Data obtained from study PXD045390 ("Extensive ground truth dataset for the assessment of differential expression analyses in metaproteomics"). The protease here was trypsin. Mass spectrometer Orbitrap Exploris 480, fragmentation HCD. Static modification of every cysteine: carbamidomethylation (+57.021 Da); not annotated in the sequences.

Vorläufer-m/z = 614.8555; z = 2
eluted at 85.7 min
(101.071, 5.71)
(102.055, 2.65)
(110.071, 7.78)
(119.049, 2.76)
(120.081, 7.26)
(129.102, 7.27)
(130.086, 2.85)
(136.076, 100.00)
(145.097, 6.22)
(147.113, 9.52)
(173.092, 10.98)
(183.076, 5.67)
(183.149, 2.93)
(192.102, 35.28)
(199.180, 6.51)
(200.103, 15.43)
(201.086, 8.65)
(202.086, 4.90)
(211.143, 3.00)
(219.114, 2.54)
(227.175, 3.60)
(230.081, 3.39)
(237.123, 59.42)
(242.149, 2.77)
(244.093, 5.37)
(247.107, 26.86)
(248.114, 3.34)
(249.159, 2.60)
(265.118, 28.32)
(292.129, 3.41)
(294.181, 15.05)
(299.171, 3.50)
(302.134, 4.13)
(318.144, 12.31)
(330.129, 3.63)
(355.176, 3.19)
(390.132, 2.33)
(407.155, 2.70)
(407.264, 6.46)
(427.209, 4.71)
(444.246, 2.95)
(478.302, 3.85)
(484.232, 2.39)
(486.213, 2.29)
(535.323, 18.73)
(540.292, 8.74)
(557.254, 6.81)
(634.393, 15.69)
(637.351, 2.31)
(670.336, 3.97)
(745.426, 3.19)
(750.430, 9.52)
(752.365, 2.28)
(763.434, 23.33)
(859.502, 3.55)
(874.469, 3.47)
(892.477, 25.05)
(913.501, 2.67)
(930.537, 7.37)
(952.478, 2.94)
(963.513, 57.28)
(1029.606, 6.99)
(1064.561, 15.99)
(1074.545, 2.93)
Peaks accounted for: 147.113 is y1 +K | 859.502 is y7 | 930.537 is y8 +A | 1029.606 is y9 +V | 200.103 is b2 +AQ | 299.171 is b3 +V | 129.102 is y1-18 | 130.086 is y1-17 | 183.076 is b2-17 | 101.071 is Imm-Q
Peptide call: AQVATAWILQK
How sure: highly likely
Modified residues: none; Molecular formula: C57H93N15O15; Theoretical neutral mass: 1227.6976 Da; Intensity explained: 10%; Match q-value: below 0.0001; Measured neutral mass: 1227.696 Da
Another precursor seems to contribute: YTAEEVGAIFK [z=2] - 265.118 is b2 | 294.181 is y2 | 407.264 is y3 | 478.302 is y4 | 535.323 is y5 | 634.393 is y6 | 763.434 is y7 | 892.477 is y8 | 963.513 is y9 | 1064.561 is y10